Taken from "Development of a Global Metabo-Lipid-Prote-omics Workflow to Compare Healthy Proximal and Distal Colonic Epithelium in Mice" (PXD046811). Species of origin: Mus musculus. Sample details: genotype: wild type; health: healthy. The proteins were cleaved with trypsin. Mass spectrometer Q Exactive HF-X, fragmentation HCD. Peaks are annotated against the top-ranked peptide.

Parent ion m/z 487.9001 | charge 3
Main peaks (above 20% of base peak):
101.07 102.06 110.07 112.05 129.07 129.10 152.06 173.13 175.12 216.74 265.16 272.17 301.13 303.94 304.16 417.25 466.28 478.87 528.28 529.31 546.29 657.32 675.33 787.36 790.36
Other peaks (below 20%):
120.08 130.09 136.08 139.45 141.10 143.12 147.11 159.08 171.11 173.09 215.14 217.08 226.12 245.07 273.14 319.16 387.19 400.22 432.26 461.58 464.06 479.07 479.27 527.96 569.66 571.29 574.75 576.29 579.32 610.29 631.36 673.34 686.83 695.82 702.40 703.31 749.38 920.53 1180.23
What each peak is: [(175.12, "y1"), (304.16, "y2"), (417.25, "y3"), (546.29, "y4"), (675.33, "y5"), (790.36, "y6"), (610.29, "y10^2+"), (695.82, "y12^2+"), (129.07, "b2"), (571.29, "b6"), (787.36, "b8"), (400.22, "y3-17"), (528.28, "y4-18"), (657.32, "y5-18"), (686.83, "y12-18^2+"), (101.07, "a2"), (102.06, "imm E")]
Candidate peptides:
1. AGNKEATDEELER 99%
Elemental formula: C58H96N18O26; Calculated mass: 1460.6743 Da; Mass error: +2.8 ppm; Share of listed intensity explained: 33%; Bonds covered: 10 of 12; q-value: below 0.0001; Source protein: Cullin-4A (Cul4a, Q3TCH7); Protein's organism: Mus musculus; Observed mass: 1460.678 Da